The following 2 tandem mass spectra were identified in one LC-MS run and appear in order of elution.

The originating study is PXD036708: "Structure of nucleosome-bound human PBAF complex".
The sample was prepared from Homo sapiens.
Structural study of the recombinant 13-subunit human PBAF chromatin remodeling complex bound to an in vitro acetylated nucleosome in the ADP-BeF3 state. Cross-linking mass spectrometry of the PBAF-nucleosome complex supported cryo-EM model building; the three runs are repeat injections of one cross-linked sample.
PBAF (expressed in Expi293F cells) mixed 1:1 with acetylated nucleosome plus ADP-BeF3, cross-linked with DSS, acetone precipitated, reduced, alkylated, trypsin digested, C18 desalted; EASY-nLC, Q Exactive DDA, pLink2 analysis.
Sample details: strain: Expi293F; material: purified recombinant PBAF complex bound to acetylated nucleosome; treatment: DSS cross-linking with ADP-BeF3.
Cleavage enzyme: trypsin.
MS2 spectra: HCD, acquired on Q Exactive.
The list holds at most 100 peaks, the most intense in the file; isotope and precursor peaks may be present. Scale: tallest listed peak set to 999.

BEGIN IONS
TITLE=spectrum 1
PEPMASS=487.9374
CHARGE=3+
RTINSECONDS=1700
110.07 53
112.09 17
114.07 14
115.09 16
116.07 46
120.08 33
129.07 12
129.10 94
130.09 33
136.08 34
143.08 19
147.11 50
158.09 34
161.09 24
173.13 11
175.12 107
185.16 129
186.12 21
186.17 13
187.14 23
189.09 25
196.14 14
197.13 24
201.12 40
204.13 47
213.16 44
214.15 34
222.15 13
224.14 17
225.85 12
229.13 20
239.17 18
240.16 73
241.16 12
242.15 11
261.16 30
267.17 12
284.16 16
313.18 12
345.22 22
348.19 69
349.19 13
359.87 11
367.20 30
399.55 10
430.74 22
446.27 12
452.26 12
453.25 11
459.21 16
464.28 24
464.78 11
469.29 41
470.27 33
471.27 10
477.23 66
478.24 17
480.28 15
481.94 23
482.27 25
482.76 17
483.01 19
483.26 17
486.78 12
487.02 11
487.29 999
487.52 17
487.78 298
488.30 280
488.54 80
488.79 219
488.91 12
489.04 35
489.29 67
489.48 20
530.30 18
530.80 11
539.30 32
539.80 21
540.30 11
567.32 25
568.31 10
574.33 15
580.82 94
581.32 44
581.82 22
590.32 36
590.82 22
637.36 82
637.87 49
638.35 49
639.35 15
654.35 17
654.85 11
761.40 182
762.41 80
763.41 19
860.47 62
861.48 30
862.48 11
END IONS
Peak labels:
  175.12 y1 +R
  345.22 y3 +AV
  446.27 y4 +T
  574.33 y5 +Q
  530.30 y9²⁺
  580.82 y10²⁺ +T
  637.36 y11²⁺ +I
  189.09 b2 +ST
  158.09 y1-NH3
  284.16 b3-H2O
  161.09 a2
  481.94 parent-H2O³⁺
  112.09 imm. R-NH3
  482.27 parent-H2O³⁺ M+1
  530.80 y9²⁺ M+1
  581.32 y10²⁺ M+1
  637.87 y11²⁺ M+1
Rank 1: STITSREIQTAVR - 0.90

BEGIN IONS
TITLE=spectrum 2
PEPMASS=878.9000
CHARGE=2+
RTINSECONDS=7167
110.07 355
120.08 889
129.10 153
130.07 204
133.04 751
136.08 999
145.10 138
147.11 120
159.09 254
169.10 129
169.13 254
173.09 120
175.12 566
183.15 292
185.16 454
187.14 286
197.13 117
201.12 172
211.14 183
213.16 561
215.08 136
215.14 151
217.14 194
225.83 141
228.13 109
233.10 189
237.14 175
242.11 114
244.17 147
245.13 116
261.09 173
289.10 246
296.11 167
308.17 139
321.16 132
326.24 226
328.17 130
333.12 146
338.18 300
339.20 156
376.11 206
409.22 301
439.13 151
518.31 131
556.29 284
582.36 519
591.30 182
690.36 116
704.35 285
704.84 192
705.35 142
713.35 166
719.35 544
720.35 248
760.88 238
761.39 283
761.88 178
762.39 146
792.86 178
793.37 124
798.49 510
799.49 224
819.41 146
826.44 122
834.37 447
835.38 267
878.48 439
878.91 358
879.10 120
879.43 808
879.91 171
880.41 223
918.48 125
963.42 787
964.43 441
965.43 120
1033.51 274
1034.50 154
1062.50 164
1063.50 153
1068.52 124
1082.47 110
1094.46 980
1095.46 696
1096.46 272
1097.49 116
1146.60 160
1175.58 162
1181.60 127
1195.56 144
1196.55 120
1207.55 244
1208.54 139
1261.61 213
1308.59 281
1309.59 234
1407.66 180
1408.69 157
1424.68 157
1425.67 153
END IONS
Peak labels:
  147.11 y1 +K
  591.30 y5
  819.41 y7 +EV
  918.48 y8 +V
  1033.51 y9 +D
  1146.60 y10 +I
  1261.61 y11 +D
  1424.68 y12 +Y
  792.86 y13²⁺ +C(+57.02)
  173.09 b2 +TA
  333.12 b3 +C(+57.02)
  129.10 y1-H2O
  1407.66 y12-NH3
  145.10 a2
  133.04 imm. C(cam)
  136.08 imm. Y
  1034.50 y9 M+1
Rank 1: TAC(+57.02)YDIDVEVDDTLK - 0.90